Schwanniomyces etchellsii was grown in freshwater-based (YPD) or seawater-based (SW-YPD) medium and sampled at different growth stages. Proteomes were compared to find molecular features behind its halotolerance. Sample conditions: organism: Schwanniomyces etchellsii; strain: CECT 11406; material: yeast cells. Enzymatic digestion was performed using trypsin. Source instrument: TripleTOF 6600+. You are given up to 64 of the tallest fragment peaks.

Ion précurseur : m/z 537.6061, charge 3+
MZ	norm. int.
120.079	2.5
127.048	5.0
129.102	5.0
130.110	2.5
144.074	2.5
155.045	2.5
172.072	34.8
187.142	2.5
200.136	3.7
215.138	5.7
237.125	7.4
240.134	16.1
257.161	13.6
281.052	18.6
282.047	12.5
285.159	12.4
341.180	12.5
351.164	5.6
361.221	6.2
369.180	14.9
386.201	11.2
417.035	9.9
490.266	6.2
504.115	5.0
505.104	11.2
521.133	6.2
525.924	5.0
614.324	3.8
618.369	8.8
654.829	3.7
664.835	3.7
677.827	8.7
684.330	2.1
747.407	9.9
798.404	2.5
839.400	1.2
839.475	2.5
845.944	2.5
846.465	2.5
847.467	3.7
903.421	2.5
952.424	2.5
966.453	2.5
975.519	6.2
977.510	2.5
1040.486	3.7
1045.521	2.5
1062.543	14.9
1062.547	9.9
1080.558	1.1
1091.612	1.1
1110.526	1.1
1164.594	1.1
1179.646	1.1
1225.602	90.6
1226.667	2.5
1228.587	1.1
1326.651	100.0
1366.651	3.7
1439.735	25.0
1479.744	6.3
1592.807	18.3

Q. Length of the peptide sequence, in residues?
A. The peptide has 14 residues.

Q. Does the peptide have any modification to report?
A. No, nothing to report.

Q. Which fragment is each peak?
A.
ion	m/z
y3	361.221
y4	490.266
y5	618.369
y6	747.407
y7	846.465
y8	975.519
y9	1062.543
y10	1225.602
y11	1326.651
y12	1439.735
b2	172.072
b3	285.159
b4	386.201
y4-NH3^2+	237.125
y9-NH3	1045.521
y11-H2O^2+	654.829
b2-NH3	155.045
b4-NH3	369.180
a2	144.074
a3	257.161
internal IT	215.138

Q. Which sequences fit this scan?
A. GNITYSEVEKESVR (0.99)

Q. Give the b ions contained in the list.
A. b2, b3 and b4.

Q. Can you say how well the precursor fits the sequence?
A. From the calculated m/z, 537.6055, an error of +1.1 ppm follows.

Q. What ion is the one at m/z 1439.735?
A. m/z 1439.735: y12, the last 12 residues (ITYSEVEKESVR), charge 1+.

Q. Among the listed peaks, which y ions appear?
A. y3, y4, y5, y6, y7, y8, y9, y10, y11 and y12.